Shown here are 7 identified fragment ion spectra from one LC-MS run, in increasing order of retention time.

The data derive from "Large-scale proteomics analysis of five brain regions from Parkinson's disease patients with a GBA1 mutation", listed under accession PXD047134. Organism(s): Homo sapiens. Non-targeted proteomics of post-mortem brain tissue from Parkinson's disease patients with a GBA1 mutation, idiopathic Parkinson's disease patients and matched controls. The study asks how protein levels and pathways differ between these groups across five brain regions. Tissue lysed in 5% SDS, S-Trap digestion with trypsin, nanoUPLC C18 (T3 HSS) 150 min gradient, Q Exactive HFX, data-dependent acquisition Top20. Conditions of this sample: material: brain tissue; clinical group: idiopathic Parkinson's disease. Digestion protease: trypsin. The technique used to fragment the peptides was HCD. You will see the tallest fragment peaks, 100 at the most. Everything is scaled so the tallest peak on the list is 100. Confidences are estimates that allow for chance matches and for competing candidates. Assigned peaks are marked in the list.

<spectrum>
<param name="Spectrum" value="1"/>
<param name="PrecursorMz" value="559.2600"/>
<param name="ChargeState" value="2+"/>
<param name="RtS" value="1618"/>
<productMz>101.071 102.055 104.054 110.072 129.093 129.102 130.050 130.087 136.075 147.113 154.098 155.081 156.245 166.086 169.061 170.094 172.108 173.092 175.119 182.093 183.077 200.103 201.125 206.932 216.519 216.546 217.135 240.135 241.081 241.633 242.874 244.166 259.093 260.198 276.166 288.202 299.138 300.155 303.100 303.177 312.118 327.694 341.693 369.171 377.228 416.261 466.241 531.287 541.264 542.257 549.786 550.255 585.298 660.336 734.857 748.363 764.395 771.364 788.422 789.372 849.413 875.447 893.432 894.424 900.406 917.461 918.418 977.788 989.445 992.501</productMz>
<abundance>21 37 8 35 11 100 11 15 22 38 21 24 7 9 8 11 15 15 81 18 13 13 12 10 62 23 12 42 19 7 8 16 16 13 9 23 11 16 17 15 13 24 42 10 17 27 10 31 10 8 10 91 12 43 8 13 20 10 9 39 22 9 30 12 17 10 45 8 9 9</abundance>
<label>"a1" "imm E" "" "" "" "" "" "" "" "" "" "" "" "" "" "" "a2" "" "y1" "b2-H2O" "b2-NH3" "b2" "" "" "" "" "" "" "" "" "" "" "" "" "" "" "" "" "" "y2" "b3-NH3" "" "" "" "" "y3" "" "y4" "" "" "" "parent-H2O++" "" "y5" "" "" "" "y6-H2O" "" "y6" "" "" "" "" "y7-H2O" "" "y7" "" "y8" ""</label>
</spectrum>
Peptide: QAEEEDLQR
P(correct): 85%
Runners-up: QAEEENELR, probability 10%
Another sequence also explains some of the peaks.
Cleavages seen: 8 of 8
From protein: Rabenosyn-5 (RBSN, Q9H1K0)
Position in protein: 511-519

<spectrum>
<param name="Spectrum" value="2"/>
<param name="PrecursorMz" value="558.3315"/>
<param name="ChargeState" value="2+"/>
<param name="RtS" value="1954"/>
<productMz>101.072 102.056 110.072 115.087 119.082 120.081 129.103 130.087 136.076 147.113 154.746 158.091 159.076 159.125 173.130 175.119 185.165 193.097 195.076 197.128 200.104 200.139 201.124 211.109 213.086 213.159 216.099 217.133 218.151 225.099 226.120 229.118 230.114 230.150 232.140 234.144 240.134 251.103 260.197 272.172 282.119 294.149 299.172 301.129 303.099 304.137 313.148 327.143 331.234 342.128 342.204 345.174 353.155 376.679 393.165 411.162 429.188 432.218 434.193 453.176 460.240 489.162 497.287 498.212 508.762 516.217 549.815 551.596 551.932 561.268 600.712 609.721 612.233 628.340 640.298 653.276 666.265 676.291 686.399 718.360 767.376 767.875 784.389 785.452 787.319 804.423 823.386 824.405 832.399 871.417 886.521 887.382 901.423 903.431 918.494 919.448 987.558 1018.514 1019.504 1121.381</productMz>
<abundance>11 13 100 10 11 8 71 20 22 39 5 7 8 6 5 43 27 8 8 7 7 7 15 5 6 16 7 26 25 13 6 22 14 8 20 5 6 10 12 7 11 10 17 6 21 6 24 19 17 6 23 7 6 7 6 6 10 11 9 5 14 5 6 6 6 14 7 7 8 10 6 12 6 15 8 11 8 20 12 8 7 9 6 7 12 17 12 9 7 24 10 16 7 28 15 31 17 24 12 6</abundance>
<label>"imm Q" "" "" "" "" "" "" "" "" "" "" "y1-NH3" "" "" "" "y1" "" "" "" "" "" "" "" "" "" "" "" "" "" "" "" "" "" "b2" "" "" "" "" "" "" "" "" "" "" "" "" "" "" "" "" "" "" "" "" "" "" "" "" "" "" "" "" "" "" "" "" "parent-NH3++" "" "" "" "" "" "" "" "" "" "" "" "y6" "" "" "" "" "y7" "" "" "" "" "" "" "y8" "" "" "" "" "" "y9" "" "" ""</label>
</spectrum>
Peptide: KTTVGNQVIR
P(correct): 90%
Runners-up: none in contention
Cleavages seen: 5 of 9
Looks chimeric with: HSQYHVDGSLEKDR (3+), giving b2 225.10, b3 353.16, b4 516.22, b5 653.28, y7 804.42, y8 919.45, y9 1018.51

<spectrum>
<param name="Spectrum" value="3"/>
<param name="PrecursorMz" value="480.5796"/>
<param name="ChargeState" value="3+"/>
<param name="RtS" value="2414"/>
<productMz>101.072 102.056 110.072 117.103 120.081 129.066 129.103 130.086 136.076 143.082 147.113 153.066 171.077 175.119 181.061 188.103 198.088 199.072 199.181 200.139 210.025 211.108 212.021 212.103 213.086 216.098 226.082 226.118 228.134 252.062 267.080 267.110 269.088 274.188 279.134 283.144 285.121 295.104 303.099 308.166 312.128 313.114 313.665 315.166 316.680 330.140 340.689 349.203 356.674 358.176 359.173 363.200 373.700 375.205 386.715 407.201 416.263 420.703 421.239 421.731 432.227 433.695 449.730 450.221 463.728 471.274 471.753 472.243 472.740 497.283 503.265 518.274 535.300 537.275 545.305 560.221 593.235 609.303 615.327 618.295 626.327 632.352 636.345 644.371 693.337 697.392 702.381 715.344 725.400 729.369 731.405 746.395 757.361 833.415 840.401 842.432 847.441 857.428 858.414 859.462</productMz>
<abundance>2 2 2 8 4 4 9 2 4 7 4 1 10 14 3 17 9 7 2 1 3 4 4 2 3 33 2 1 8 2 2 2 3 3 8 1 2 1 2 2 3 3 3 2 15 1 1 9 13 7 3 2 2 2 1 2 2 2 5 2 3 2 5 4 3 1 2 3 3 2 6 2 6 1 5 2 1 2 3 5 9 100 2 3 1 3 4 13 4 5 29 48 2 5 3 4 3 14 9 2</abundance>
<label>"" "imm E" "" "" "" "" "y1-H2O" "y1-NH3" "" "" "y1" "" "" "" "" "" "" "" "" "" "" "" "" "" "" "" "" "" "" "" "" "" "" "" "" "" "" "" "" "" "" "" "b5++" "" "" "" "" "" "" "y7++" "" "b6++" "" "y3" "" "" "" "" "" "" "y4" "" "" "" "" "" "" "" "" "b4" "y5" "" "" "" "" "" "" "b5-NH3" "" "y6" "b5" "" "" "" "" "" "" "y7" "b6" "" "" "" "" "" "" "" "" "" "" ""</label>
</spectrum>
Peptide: KRPDEVPDAGPMK
P(correct): 90%
Runners-up: none in contention
Cleavages seen: 8 of 12
From protein: Isoform 3 of Neuroplastin (NPTN, Q9Y639-3)
Position in protein: 248-260
Looks chimeric with: VQSVEQIR (2+), giving y1 175.12, b2 228.13, b3 315.17, y3 416.26, y4 545.31, y5 644.37, y6 731.41, y7 859.46

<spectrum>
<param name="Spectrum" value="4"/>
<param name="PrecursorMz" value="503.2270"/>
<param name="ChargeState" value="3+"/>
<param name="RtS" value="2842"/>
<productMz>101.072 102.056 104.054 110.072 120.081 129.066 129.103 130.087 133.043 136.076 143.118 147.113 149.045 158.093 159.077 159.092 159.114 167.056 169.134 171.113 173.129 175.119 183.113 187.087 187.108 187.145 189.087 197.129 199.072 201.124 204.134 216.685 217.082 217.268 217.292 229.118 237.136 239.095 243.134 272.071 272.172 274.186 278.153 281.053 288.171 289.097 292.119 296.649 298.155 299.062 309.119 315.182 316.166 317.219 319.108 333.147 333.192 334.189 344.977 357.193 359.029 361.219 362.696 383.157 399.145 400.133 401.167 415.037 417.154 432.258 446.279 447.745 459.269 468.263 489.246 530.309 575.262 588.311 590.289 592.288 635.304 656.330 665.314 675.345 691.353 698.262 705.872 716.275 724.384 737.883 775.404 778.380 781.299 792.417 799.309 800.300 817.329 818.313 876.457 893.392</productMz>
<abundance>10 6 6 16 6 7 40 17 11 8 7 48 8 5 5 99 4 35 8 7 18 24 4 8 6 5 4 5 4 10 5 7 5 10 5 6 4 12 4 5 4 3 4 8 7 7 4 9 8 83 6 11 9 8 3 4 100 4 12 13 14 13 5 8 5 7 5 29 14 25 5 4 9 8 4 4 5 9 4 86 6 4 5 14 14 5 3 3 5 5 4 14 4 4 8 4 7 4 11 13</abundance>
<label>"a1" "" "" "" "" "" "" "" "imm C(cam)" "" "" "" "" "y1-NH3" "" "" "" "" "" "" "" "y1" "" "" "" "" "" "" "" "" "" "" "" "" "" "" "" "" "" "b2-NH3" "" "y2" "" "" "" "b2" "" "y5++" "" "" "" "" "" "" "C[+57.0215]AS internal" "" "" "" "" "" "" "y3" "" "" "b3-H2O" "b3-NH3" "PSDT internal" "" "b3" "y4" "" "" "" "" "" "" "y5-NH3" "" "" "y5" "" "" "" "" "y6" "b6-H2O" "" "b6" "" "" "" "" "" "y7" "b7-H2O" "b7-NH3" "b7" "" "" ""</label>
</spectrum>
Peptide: QC[+57.0215]QPSDTVC[+57.0215]ASVR
P(correct): 99%
Runners-up: none in contention
Cleavages seen: 9 of 12
From protein: Lymphocyte antigen 6H (LY6H, O94772)
Position in protein: 44-56

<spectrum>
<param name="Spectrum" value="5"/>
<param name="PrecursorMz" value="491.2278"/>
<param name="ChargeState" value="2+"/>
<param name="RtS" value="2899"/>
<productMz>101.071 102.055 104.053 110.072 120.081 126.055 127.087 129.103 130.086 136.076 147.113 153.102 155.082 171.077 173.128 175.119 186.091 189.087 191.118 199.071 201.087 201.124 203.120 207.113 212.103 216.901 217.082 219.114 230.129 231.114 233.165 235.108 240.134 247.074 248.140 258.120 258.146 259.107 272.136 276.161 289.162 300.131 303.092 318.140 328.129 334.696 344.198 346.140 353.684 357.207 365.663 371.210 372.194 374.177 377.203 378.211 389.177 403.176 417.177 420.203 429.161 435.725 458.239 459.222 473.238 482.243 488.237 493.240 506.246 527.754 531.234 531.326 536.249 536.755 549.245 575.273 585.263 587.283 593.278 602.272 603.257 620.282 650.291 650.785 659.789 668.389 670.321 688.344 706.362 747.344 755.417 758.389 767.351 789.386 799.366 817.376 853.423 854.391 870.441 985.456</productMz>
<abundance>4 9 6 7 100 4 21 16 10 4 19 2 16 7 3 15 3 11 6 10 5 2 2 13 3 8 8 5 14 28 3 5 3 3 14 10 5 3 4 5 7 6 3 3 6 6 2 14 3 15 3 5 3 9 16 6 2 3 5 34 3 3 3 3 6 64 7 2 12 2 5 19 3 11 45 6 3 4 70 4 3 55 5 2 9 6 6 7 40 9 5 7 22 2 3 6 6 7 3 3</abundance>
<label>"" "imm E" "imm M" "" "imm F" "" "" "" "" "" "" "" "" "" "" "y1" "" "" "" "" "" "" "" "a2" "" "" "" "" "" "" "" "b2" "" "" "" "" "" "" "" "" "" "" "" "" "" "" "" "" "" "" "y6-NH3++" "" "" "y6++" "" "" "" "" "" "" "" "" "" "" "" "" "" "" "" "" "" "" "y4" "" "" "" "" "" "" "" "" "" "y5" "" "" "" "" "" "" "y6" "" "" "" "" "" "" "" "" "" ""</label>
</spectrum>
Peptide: FSPNMTER
P(correct): 95%
Runners-up: none in contention
Cleavages seen: 4 of 7
Looks chimeric with: ESFAEMNR (2+), giving b2 217.08, y2 289.16, y3 420.20, y4 549.25, y5 620.28, y6 767.35

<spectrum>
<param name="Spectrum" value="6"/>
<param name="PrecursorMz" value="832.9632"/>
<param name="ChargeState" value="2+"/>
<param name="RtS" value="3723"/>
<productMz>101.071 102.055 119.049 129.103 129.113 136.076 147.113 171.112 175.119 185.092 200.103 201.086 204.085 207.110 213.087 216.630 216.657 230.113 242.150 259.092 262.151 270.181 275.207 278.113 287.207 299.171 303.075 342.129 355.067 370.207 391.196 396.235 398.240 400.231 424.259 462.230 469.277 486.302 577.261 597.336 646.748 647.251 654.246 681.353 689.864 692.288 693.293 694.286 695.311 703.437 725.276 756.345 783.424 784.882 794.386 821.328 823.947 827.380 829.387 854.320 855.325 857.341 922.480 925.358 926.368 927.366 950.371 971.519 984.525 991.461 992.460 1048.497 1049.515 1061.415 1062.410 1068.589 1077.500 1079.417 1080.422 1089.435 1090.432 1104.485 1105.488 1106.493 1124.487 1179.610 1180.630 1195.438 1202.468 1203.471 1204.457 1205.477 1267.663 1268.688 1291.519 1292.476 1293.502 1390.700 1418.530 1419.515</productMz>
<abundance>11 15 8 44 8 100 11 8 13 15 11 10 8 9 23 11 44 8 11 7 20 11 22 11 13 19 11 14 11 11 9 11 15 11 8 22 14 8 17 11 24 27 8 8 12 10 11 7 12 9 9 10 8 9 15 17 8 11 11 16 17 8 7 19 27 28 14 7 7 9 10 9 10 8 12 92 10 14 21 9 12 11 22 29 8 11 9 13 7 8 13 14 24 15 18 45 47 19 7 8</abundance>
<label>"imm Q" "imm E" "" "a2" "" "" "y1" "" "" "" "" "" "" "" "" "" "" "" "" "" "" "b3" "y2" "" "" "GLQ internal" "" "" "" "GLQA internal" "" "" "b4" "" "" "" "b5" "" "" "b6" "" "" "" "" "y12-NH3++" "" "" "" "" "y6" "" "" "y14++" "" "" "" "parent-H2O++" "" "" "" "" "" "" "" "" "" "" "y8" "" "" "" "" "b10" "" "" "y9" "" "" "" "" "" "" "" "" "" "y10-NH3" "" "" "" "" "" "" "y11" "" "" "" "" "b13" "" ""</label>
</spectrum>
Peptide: VGLQAQPMHSELVKK
P(correct): 99%
Runners-up: none in contention
Cleavages seen: 10 of 14
From protein: Ankyrin-2 (ANK2, Q01484)
Position in protein: 1194-1208

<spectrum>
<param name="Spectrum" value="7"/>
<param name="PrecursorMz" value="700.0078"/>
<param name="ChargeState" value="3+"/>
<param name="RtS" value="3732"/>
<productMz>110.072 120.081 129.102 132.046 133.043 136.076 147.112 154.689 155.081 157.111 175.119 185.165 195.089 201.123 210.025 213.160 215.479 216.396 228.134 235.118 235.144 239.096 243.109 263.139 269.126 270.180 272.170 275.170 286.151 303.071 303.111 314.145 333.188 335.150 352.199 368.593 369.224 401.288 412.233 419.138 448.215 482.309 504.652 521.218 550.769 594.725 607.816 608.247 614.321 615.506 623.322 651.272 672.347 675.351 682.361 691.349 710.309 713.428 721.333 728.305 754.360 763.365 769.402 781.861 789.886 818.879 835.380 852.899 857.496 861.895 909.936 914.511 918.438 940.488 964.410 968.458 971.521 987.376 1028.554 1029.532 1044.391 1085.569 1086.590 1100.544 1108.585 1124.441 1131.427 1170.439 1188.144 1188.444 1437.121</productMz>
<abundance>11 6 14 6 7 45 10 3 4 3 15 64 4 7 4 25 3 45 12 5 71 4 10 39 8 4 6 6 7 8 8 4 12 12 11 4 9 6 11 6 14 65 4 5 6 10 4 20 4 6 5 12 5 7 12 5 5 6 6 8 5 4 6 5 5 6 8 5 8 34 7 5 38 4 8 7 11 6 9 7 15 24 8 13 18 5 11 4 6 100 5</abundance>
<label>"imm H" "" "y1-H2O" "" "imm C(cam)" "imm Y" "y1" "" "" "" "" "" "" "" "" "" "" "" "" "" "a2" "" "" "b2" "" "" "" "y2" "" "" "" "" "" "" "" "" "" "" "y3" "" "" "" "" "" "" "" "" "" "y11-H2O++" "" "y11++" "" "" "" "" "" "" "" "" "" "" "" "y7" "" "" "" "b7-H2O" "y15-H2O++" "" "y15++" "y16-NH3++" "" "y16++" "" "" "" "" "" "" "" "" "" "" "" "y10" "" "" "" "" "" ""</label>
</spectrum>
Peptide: YVISETC[+57.0215]HPLEGNSVHQK
P(correct): 90%
Runners-up: none in contention
Cleavages seen: 8 of 17
From protein: Isoform 3 of Microtubule-associated protein 4 (MAP4, P27816-3)
Position in protein: 108-125